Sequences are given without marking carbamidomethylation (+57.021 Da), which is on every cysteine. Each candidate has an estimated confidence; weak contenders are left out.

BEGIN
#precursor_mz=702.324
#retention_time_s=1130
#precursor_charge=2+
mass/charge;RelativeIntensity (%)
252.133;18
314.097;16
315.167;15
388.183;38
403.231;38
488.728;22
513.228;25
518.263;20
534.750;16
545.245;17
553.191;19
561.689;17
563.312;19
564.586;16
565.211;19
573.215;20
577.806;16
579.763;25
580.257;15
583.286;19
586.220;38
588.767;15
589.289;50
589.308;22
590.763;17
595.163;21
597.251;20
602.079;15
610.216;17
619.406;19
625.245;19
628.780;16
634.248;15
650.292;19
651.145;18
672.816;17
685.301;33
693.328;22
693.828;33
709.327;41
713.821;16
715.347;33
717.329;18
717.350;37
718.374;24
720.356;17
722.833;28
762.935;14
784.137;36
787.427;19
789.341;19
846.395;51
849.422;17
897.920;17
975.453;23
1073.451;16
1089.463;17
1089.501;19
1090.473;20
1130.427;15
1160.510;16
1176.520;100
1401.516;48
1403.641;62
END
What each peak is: 403.23 y3 +Q[Deamidated]VR, 518.26 y4 +D, 589.29 y5 +A, 717.35 y6 +Q, 846.40 y7 +E, 975.45 y8 +E, 1089.46 y9 +N, 545.25 y9++, 1176.52 y10 +S, 588.77 y10++, 315.17 b3 +NLS, 579.76 y10-H2O++, 580.26 y10-NH3++, 693.33 precursor-H2O++, 1403.64 precursor, 693.83 precursor-H2O++ M+1, 1090.47 y9 M+1
Best match: NLSNEEQADQ[Deamidated]VR
Match confidence: confident
Mods: deamidation on Q10 | Calculated monoisotopic mass: 1402.6325 Da | Backbone bonds with an ion: 8 of 11

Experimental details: The sample was obtained from Caulobacter vibrioides NA1000. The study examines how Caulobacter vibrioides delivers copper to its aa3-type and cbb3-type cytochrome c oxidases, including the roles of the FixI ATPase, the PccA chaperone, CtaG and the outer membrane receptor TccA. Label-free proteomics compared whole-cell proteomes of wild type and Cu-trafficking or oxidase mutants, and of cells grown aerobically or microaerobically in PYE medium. Experimental condition: strain: NA1000; material: whole cells. The sample was digested using trypsin. Run on timsTOF Pro.